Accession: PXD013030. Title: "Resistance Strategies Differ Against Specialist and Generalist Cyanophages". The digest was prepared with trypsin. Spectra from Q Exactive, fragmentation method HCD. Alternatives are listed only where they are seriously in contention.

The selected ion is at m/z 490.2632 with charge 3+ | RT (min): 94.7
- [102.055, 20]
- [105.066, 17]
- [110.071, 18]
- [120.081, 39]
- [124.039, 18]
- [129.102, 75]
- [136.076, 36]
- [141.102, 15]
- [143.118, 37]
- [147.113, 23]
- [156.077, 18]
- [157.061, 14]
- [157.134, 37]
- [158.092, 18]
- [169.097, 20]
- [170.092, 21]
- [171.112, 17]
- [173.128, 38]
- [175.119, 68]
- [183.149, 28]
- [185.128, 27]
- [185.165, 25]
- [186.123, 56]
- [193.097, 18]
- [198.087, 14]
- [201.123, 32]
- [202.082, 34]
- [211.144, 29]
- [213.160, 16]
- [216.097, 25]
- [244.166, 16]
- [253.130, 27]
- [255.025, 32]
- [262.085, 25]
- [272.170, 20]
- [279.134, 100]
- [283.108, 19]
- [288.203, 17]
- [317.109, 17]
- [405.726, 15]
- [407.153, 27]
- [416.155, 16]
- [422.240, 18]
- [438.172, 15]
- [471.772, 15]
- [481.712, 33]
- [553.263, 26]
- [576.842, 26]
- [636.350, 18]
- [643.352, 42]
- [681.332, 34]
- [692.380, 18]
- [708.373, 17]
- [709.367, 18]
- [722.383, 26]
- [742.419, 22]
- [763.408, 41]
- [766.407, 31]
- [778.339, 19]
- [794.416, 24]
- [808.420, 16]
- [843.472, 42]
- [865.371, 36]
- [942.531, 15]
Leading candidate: SNDPLVTVGDAKPR - 99%
Calculated mass: 1467.7682 Da | Precursor mass error: -0.3 ppm | Explained intensity: 20% | Bonds covered: 8 of 13
Peaks accounted for:
158.092,y1-NH3
175.119,y1
202.082,b2
272.170,y2
317.109,b3
422.240,y8++
471.772,y9++
576.842,y11++
643.352,y6
742.419,y7
808.420,b8-H2O
843.472,y8
942.531,y9